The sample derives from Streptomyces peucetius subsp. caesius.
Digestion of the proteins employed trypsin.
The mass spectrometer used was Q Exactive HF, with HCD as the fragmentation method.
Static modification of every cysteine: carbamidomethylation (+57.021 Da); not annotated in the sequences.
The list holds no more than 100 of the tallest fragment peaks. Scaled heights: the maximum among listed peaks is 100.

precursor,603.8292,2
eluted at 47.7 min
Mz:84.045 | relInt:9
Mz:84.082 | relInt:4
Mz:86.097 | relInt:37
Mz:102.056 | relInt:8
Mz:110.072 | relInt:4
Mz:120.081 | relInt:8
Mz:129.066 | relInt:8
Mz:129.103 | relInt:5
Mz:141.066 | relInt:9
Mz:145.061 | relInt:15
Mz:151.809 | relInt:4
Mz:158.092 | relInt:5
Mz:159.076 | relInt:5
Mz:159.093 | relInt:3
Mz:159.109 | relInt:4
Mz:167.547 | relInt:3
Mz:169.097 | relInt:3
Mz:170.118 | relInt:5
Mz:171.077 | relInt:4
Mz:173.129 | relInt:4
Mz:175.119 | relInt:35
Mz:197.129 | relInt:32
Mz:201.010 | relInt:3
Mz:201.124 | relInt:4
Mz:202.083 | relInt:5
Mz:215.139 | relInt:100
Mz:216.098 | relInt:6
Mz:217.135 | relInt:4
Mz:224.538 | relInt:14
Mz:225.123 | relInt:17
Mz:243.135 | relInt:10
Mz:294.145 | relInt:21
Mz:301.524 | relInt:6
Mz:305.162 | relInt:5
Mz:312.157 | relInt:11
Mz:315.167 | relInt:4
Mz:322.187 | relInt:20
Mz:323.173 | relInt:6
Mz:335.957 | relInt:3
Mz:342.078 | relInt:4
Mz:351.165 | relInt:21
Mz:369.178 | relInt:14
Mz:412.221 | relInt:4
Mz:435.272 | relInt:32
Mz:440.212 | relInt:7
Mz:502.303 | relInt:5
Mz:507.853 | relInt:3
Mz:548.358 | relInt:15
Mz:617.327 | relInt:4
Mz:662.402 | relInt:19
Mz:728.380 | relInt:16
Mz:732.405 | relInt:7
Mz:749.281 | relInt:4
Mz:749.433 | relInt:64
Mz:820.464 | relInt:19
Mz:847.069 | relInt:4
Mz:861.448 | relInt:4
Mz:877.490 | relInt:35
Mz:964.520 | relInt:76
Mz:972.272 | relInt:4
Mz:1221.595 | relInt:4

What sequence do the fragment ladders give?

The 2+ precursor ion, m/z 603.8292, has neutral mass 1205.644 Da.

y ladder (C-terminus first), start = water + proton (19.018):
y1 175.119: +156.101 = R
y2 322.187: +147.068 = F
y3 435.272: +113.085 = L/I
y4 548.358: +113.086 = L/I
y5 662.402: +114.044 = N
y6 749.433: +87.031 = S
y7 820.464: +71.031 = A
y8 877.490: +57.026 = G
y9 964.520: +87.030 = S
MH+ exceeds the last y ion by 242.13, corresponding to possibly E + L/I, or K + N (order not shown)

What the steps support is <242.13>SGASNLLFR; they leave the rest open. L is written for L/I.

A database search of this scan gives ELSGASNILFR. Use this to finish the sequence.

- EL: calculated 242.127, observed 242.13
The peptide's calculated mass is 1205.640 Da.

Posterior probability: 99%
Peak labels: {"imm(E-H2O)": 84.045, "imm(L/I)": 86.097, "a(1)": 102.056, "imm(F)": 120.081, "int. GA": 129.066, "int. AS-H2O": 141.066, "int. SG": 145.061, "y(1)-NH3": 158.092, "int. AS": 159.076, "int. LS-CO": 173.129, "y(1)": 175.119, "int. LS": 201.124, "int. SN": 202.083, "a(2)": 215.139, "int. SGA": 216.098, "b(2)-H2O": 225.123, "b(2)": 243.135, "y(2)-NH3": 305.162, "b(3)-H2O": 312.157, "int. SNI": 315.167, "y(2)": 322.187, "b(4)-H2O": 369.178, "y(3)": 435.272, "b(5)-H2O": 440.212, "y(4)": 548.358, "y(5)": 662.402, "y(6)-NH3": 732.405, "y(6)": 749.433, "y(7)": 820.464, "y(8)": 877.490, "y(9)": 964.520}